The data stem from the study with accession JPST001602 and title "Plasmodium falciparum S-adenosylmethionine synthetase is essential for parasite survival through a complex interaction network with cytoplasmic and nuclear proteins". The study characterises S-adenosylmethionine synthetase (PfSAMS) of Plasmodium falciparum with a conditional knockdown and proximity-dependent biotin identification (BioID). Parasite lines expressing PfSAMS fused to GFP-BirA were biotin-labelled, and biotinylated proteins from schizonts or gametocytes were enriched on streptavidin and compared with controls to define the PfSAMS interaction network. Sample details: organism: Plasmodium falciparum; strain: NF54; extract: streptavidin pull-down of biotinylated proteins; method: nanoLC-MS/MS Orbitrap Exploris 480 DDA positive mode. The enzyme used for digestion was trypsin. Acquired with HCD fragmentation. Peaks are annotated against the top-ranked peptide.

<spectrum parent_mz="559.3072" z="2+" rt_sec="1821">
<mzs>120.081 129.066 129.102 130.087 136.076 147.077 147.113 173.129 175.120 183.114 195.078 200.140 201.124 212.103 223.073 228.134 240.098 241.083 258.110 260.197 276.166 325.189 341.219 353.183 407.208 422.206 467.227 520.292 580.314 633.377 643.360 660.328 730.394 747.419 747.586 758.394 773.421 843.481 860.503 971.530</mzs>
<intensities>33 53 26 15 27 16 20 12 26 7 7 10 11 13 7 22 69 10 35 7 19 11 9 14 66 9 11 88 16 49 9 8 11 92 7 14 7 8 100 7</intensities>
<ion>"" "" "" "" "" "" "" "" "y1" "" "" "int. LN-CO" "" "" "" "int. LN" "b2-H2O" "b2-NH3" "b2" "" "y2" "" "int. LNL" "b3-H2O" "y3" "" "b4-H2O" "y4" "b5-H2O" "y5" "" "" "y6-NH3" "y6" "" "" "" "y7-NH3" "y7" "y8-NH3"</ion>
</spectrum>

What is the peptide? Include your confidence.
EQLNLLMTR (confidence 99%)

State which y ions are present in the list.
y1, y2, y3, y4, y5, y6 and y7.

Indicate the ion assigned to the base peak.
The signal at m/z 860.503 is annotated y7: the last 7 residues (LNLLMTR), charge 1+.

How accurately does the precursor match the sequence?
Error +3.3 ppm vs. calculated m/z 559.3053.

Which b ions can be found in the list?
b2.